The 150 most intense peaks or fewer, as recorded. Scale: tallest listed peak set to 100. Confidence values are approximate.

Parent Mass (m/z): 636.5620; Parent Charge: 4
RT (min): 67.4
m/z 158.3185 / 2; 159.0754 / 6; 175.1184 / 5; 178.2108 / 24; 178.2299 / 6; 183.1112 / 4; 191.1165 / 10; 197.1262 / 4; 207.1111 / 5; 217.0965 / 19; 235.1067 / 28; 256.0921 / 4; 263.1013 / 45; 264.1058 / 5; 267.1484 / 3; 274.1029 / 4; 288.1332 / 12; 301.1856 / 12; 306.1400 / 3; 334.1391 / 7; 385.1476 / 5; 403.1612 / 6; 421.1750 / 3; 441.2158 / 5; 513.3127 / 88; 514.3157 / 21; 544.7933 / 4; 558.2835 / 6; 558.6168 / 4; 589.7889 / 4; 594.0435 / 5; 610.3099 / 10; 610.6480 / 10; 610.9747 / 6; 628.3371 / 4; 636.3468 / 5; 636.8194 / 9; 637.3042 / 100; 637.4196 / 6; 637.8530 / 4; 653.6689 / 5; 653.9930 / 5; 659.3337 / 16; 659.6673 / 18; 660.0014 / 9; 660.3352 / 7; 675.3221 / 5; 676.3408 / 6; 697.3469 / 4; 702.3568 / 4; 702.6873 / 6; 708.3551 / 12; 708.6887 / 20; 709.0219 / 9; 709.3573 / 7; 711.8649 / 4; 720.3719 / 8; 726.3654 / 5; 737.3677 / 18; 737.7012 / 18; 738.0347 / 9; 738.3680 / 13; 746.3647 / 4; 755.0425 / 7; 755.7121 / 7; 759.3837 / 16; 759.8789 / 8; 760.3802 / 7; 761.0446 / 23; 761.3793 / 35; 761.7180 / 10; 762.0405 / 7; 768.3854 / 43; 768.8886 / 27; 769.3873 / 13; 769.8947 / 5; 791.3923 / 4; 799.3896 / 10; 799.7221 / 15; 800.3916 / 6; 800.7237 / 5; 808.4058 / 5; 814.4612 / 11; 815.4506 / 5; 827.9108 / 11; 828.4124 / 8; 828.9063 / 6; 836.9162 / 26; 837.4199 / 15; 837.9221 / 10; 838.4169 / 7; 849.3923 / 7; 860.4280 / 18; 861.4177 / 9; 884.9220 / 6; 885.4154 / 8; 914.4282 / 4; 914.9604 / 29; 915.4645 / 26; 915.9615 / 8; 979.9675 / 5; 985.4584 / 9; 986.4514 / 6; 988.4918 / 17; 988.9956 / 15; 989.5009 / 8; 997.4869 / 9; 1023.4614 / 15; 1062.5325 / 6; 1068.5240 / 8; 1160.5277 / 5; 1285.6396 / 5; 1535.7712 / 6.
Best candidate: FDASFFGVHPK(+114.04)QAHTMDPQLR
Conf.: 99%
Next best: n/a
Chemical formula: C114H167N33O32S | Theoretical neutral mass: 2542.2176 Da | Precursor mass error: +0.5 ppm | Explained intensity: 65% | Protein match: Fatty acid synthase (FASN, P49327) | Precursor neutral mass: 2542.219 Da | Order not fixed by the main ion series: G7-V8, P10-Q12, P18-L20
Explained peaks:
y1+ +R 175.12
y4+ +PQL 513.31
y5+ +D 628.34
y6+ +M 759.38
y7+ +T 860.43
y8+ +H 997.49
y9+ +A 1068.52
y12+ +PK(+114.04)Q 1535.77
y12++ 768.39
y13++ +H 836.92
y13+++ 558.28
y15++ +GV 914.96
y15+++ 610.31
y16++ +F 988.49
y16+++ 659.33
y17+++ +F 708.36
y18+++ +S 737.37
y19+++ +A 761.04
y20+++ +D 799.39
b2+ +FD 263.10
b3+ +A 334.14
b4+ +S 421.18
y10-H2O++ 589.79
y13-H2O++ 827.91
b4-H2O+ 403.16
a2+ 235.11
a3+ 306.14
int(AS) 159.08
int(DAS-H2O) 256.09
int(DAS) 274.10
b2+ 13C 264.11
y4+ 13C 514.32
y13+++ 13C 558.62
y15+++ 13C 610.65
y16+++ 13C 659.67
y16+++ 13C2 660.00
y16+++ 13C3 660.34
y17+++ 13C 708.69
y17+++ 13C2 709.02
y17+++ 13C3 709.36
y18+++ 13C 737.70
y18+++ 13C2 738.03
y18+++ 13C3 738.37
y6+ 13C 760.38
y19+++ 13C 761.38
y19+++ 13C2 761.72
y12++ 13C 768.89
y12++ 13C2 769.39
y12++ 13C3 769.89
y20+++ 13C 799.72
y13-H2O++ 13C 828.41
y13++ 13C 837.42
y13++ 13C2 837.92
y13++ 13C3 838.42
y15++ 13C 915.46
y15++ 13C2 915.96
y16++ 13C 989.00
y16++ 13C2 989.50

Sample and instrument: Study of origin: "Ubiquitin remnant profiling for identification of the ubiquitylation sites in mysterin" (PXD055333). organism=Homo sapiens. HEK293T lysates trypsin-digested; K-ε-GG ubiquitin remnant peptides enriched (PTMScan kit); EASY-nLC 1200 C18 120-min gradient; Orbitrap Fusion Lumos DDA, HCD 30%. Sample conditions: strain: HEK293T; material: cells; genotype: mysterin RING finger and ATPase mutant (H4014N/K2426A/K2775A) overexpression; extract: K-ε-GG ubiquitin remnant peptide enrichment. The proteins were cleaved with trypsin. Instrument: Orbitrap Fusion Lumos, HCD.